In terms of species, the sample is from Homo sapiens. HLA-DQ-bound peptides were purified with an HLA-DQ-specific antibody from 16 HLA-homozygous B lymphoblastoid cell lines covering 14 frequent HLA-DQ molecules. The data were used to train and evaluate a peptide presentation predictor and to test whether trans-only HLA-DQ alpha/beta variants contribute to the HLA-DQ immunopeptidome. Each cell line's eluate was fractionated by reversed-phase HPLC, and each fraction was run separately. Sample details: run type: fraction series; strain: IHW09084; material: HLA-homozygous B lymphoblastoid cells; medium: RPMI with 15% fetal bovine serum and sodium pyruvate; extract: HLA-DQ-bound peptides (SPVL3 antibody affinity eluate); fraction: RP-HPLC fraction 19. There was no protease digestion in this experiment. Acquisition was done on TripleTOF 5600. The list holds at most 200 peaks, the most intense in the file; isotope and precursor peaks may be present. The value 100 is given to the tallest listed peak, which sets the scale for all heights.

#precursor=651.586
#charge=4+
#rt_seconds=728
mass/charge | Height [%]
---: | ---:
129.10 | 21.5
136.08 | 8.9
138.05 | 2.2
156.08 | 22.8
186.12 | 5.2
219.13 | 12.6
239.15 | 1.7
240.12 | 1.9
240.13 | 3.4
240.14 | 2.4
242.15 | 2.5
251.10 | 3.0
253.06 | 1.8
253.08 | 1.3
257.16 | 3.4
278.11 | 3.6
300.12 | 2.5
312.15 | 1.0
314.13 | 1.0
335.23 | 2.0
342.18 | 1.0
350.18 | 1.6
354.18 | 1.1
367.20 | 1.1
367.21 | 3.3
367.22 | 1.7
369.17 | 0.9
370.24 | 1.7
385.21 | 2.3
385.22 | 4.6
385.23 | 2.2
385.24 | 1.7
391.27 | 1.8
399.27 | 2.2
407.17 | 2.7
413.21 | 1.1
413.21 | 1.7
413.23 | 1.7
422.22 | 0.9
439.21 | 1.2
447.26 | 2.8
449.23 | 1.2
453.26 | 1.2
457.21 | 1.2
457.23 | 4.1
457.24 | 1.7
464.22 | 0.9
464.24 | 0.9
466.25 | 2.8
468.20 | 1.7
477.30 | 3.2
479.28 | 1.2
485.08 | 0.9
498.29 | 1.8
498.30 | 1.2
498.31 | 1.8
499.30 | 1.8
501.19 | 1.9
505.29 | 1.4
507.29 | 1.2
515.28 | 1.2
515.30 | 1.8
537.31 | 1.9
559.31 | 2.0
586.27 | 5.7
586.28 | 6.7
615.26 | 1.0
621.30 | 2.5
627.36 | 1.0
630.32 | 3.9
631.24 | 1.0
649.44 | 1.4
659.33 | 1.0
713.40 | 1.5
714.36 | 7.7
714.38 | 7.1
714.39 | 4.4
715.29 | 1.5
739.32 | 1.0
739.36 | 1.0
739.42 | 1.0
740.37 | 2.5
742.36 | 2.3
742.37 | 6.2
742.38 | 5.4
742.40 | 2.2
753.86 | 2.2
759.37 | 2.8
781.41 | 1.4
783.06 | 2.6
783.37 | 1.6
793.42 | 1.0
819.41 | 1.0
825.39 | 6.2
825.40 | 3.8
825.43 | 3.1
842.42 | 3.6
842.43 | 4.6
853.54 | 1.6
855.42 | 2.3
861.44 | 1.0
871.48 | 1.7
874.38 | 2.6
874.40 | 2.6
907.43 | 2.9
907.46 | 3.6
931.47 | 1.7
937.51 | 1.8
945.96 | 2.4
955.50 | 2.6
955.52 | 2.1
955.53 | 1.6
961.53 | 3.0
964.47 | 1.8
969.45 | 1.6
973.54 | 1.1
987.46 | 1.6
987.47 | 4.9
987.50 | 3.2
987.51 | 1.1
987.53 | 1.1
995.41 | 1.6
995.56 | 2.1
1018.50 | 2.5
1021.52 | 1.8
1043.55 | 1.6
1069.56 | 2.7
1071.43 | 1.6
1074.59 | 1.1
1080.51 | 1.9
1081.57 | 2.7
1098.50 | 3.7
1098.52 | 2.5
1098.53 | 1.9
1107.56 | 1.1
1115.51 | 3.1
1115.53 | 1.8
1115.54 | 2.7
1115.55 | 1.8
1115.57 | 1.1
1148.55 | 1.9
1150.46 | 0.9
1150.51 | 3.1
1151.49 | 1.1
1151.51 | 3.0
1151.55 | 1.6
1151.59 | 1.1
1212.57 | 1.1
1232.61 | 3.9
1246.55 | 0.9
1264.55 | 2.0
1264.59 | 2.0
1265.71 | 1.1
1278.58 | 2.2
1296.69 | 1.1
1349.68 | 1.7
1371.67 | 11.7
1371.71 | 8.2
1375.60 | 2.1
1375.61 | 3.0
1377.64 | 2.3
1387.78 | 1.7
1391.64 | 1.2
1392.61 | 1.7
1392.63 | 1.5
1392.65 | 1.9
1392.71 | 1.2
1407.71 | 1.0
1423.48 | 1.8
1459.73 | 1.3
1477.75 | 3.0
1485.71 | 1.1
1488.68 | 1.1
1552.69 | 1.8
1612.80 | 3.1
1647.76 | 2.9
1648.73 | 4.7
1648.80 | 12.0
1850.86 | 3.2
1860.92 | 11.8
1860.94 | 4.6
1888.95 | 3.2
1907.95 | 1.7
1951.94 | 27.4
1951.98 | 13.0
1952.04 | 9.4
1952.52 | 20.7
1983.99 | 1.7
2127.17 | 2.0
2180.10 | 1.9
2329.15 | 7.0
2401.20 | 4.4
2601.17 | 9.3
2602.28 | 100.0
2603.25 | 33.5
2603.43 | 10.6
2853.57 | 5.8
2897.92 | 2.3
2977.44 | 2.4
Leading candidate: AGKQLEDGRTLSDYNIQKESTLH
Certainty: 0.99
Other contenders: none
Theoretical neutral mass: 2602.2987 Da
Intensity explained: 18%
Bonds covered: 13 of 22
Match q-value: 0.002
Neutral mass: 2602.315 Da
Marked peaks: 136.08 (immonium Y), 156.08 (y1), 239.15 (b3-H2O), 240.13 (b3-NH3), 257.16 (b3), 367.21 (b4-H2O), 385.22 (b4), 413.21 (y7-NH3^2), 457.24 (y4), 498.30 (b5), 586.28 (y5), 714.38 (y6), 740.37 (y19^3), 742.37 (b7), 759.37 (b14-NH3^2), 783.06 (y20^3), 825.40 (y7-NH3), 842.43 (y7), 931.47 (y16^2), 937.51 (y8-H2O), 955.50 (b9), 955.52 (y8), 1069.56 (y9), 1232.61 (y10), 1371.67 (b13), 1648.80 (b15), 2329.15 (y20-H2O)